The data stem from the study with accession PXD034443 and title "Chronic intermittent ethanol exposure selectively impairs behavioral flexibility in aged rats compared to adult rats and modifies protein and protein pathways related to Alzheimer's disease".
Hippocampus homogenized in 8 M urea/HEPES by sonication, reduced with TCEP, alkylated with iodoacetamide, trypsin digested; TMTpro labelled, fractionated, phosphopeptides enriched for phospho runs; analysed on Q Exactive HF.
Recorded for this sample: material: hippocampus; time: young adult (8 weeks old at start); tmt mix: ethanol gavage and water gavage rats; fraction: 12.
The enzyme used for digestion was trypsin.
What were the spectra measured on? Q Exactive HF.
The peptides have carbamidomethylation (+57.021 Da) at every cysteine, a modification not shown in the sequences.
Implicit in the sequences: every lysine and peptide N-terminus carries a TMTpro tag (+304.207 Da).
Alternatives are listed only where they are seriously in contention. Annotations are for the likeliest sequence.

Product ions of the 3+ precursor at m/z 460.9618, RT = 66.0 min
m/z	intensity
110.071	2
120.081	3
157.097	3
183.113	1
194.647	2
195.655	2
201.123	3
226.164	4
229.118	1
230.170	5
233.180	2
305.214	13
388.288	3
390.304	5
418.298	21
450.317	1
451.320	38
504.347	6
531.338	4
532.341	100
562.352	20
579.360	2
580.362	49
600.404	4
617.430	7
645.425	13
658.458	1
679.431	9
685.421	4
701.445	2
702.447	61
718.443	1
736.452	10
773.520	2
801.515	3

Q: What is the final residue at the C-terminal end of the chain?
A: K = lysine.

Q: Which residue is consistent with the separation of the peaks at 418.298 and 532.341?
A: With a residue mass of 114.043, asparagine (N) matches the gap of 114.043.

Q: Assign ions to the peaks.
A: 157.097 is GV internal; 201.123 is VE-CO internal; 226.164 is y1(2+); 229.118 is VE internal; 305.214 is whole tag; 390.304 is a1; 418.298 is b1; 451.320 is y1; 504.347 is a2; 532.341 is b2; 562.352 is y2-H2O; 580.362 is y2; 617.430 is a3; 645.425 is b3; 679.431 is y3; 685.421 is b4-NH3; 702.447 is b4; 718.443 is y4-H2O; 736.452 is y4; 773.520 is a5; 801.515 is b5

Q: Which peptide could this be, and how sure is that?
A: LNIGVEK
Reliability: firm, 99%

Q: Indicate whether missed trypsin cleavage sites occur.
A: None present.

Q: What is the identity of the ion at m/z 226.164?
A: mz=226.164; ion=y1(2+); description=the last residue (K), charge 2+

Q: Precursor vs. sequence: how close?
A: The m/z calculates to 460.9617, so the error is +0.2 ppm.